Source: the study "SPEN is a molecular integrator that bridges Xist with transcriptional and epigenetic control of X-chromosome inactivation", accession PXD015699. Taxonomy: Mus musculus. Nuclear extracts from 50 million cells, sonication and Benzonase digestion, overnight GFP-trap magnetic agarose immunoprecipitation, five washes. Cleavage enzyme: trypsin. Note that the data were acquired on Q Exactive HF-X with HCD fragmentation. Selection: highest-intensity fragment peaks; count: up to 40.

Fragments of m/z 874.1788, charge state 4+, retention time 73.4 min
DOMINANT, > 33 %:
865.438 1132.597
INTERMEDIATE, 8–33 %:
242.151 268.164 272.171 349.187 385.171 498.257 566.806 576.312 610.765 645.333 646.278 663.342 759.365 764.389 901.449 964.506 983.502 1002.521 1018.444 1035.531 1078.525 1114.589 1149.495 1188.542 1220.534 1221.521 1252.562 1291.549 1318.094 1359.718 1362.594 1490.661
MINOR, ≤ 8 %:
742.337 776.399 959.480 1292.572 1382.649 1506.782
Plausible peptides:
1) KLNSSGGGDSDMAAAQPGTEIFNLPAVTTSGAVSSR, probability 0.90
Chemical formula: C145H237N43O55S; Monoisotopic mass: 3492.6791 Da; Error: +2.0 ppm; Cleavages seen: 16 of 35; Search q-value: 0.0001; Stretches of unproven order: K1-D11, P17-I21, N23-L24, G31-V33, S34-R36
Ion assignments: 268.164 PAV internal, 349.187 y3, 385.171 PGTE internal, 498.257 PGTEI internal, 566.806 y12^2, 576.312 y6, 610.765 b13^2, 645.333 y7-H2O, 646.278 b14^2, 663.342 y7, 764.389 y8, 865.438 y9, 964.506 y10, 1002.521 y20^2, 1018.444 b11, 1035.531 y11, 1114.589 y12-H2O, 1132.597 y12, 1149.495 b12, 1220.534 b13, 1291.549 b14, 1359.718 y14, 1362.594 b15, 1490.661 b16, 1506.782 y15